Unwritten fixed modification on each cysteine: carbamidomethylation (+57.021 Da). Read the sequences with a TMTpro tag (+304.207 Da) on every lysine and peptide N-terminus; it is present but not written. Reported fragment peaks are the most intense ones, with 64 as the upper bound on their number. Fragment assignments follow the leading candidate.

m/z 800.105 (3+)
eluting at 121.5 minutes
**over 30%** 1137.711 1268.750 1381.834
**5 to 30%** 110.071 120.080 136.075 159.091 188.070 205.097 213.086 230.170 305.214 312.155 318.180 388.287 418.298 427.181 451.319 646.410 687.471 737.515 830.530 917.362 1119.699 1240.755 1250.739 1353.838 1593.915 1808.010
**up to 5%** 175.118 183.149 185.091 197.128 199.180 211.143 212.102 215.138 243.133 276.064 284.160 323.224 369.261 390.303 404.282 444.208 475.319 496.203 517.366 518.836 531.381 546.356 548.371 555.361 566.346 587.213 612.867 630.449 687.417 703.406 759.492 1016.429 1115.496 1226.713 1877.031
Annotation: {"y1": 205.097, "y2": 318.180, "b1": 737.515, "b1²⁺": 369.261, "b4²⁺": 518.836, "b5": 1137.711, "b6": 1268.750, "b7": 1381.834, "b9": 1593.915, "b11": 1808.010, "b5-H2O": 1119.699, "b6-H2O": 1250.739, "a6": 1240.755, "a7": 1353.838, "int IP-CO": 183.149, "int PD-CO": 185.091, "int IP": 211.143, "int PD": 213.086, "int DC": 276.064, "int PDV": 312.155, "int PDVD": 427.181, "int PDVDC": 587.213, "imm W": 159.091, "intact tag": 305.214}
Peptide call: KPTTTMIPDVDCLLW
Confidence: 99%
Mods: only the fixed ones
Formula: C96[13C]14H178N20[15N]4O30S2
Calculated mass: 2397.2933 Da
Share of listed intensity explained: 64%
Backbone bonds with an ion: 9 of 14
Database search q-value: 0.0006
Species: Mus musculus
Order not fixed by the main ion series: P2-T4, P8-D9, V10-D11, C12-L13

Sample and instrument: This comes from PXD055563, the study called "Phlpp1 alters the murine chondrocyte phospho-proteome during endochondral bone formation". Taxon: Mus musculus. The proteins underwent trypsin digestion. Spectra were acquired on Orbitrap Fusion Lumos.